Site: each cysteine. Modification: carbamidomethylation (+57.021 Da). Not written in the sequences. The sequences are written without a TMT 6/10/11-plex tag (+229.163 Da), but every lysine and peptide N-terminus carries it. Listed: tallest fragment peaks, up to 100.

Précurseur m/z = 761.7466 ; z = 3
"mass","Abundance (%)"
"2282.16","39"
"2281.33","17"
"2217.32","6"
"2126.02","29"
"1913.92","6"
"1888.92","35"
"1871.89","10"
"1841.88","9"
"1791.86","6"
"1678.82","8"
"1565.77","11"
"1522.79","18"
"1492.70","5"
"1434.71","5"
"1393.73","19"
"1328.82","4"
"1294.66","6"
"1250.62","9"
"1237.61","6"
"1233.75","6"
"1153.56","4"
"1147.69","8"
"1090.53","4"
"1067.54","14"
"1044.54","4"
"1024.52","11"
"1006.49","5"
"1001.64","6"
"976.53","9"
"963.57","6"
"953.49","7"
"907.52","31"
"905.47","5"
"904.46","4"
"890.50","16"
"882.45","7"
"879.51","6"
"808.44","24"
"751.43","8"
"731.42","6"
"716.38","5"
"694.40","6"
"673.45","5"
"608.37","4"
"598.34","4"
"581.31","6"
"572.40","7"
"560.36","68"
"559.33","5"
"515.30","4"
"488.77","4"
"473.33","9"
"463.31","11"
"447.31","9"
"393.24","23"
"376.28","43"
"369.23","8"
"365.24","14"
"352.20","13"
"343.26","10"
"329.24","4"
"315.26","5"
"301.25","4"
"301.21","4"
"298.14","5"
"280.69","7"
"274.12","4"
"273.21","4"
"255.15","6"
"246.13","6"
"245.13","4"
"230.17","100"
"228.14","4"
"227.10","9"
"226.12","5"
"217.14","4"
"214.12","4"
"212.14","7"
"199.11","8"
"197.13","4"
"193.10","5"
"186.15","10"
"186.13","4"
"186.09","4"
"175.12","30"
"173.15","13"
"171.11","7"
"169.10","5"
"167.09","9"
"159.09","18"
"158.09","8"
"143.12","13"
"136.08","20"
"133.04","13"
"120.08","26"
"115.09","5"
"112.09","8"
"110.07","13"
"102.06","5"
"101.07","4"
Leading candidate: YSTLGGVCLNVGCIPSK
Assignment confidence: very high
Molecular formula: C94[13C]8H169N23[15N]2O29S2
Theoretical neutral mass: 2282.2169 Da
Mass error: +0.5 ppm
Matched intensity: 40%
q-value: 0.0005
Source protein: Dihydrolipoyl dehydrogenase (pdhL, Q0KBV8)
Fragment annotation: 133.04 C(cam) immonium; 136.08 Y immonium; 214.12 int(GGV); 228.14 int(LGG); 230.17 cleaved tag; 280.69 y3++; 365.24 a1; 376.28 y1; 393.24 b1; 463.31 y2; 560.36 y3; 581.31 b3; 673.45 y4; 694.40 b4; 751.43 b5; 808.44 b6; 879.51 a7; 890.50 y6; 907.52 b7; 1067.54 b8; 1294.66 b10; 1393.73 b11

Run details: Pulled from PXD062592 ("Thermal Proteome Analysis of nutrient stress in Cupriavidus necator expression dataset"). Source species: Cupriavidus necator H16. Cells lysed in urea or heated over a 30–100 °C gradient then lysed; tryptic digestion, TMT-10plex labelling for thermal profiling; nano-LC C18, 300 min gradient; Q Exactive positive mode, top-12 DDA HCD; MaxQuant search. Recorded for this sample: strain: H16; material: cells. Proteins were proteolysed with trypsin. The mass spectrometer was Q Exactive. Peaks come from MaxQuant's processed lists, in which most multiply charged fragments are given as 1+.